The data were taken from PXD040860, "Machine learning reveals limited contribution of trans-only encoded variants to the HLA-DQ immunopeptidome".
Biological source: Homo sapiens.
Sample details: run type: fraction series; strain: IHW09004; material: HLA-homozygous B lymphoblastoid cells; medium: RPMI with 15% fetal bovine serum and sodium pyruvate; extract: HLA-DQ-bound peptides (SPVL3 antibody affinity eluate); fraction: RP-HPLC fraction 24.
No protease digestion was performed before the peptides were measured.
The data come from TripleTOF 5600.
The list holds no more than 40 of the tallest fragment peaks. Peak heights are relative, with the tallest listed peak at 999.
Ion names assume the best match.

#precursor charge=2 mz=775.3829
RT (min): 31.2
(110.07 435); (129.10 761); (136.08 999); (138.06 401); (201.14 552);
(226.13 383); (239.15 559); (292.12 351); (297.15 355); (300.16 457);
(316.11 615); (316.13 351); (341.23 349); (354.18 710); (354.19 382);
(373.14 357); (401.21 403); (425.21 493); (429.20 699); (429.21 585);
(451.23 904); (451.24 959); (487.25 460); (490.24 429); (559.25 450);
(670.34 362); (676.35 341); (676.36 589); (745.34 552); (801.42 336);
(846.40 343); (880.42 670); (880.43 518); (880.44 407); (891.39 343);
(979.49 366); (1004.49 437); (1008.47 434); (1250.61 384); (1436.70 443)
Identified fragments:
490.24	y4
676.35	y5
880.42	y7
1008.47	y8
1250.61	y10
1436.70	y12
300.16	b3
429.20	b4
670.34	b6
401.21	a4
316.11	internal GEE
559.25	internal WDKE
Interpretation: LGEELQGFWDKEV
Certainty: 0.99
PTMs: none; Molecular formula: C71H104N16O23; Precursor mass error: +3.4 ppm; Source protein: ATP-binding cassette sub-family C member 4 (ABCC4, O15439); Organism: Homo sapiens; Stretches of unproven order: G2-E3, G7-F8, D10-V13